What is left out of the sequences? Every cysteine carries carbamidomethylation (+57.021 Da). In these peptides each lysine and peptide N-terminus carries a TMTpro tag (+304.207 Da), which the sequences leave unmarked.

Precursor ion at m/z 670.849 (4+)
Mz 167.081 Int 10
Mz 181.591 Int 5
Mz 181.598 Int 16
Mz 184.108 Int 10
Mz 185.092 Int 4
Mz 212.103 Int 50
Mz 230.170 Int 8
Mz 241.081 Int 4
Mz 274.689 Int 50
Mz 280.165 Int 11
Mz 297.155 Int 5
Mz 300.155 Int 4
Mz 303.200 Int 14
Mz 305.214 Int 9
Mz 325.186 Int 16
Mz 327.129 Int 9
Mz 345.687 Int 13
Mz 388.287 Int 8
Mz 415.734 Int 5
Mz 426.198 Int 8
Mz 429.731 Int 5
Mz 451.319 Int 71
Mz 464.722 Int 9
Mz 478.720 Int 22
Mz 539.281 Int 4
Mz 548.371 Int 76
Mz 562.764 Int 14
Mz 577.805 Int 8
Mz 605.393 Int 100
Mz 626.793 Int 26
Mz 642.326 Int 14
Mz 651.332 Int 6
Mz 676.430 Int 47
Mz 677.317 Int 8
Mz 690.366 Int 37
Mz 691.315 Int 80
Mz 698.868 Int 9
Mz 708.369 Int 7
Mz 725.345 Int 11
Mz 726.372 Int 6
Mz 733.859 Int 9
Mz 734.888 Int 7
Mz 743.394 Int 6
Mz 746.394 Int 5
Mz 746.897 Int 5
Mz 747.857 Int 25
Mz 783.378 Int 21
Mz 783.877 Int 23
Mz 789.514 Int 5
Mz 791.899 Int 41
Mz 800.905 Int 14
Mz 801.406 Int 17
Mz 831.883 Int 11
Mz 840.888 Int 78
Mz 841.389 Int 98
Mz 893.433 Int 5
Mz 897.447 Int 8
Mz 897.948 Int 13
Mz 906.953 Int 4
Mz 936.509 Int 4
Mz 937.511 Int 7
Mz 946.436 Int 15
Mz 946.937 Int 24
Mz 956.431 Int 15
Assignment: RCS(ph)PAPAQELADPNLAGPK
P(correct): 99%
Other possibilities: -
Modified residues: phosphorylation on S3; Molecular formula: C100[13C]14H189N28[15N]4O37PS; Calculated monoisotopic mass: 2679.3701 Da; Matched intensity: 84%; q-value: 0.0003; Protein: Unconventional myosin-XVIIIa (Myo18a, A0A4Y5WWJ7); Protein positions: 233-251; Organism: Mus musculus; Measured neutral mass: 2679.367 Da
Fragment assignments: internal PN-CO (184.108), internal PN (212.103), y2++ (274.689), internal PAQ (297.155), internal LAD (300.155), y3++ (303.200), whole tag (305.214), internal PNL (325.186), internal DPN (327.129), b3-H3PO4++ (345.687), internal PAQE (426.198), b5-H3PO4++ (429.731), y1 (451.319), b5++ (478.720), internal PAQEL (539.281), y2 (548.371), b7++ (562.764), b8-H3PO4++ (577.805), y3 (605.393), b8++ (626.793), b9-H3PO4++ (642.326), y4 (676.430), b3-H3PO4 (690.366), b9++ (691.315), b10-H3PO4++ (698.868), b10++ (747.857), b11++ (783.378), b11++ isotope (783.877), y5 (789.514), b12-H3PO4++ (791.899), b12-H2O++ (831.883), b12++ (840.888), b12++ isotope (841.389), b14-H3PO4++ (897.447), b14-H3PO4++ isotope (897.948), b14++ (946.436), b14++ isotope (946.937), b5 (956.431)

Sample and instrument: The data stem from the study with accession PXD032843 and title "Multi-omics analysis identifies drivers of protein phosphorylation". Taxon: Mus musculus. Recorded for this sample: strain: Collaborative Cross strains (mixed in multiplex); material: heart; treatment: fasted 6 hours; extract: Fe-NTA phosphopeptide enrichment; multiplexed samples: male and female mice of 58 Collaborative Cross strains plus pooled reference. The protein sample was treated with trypsin for digestion. Precursor fragmentation: HCD.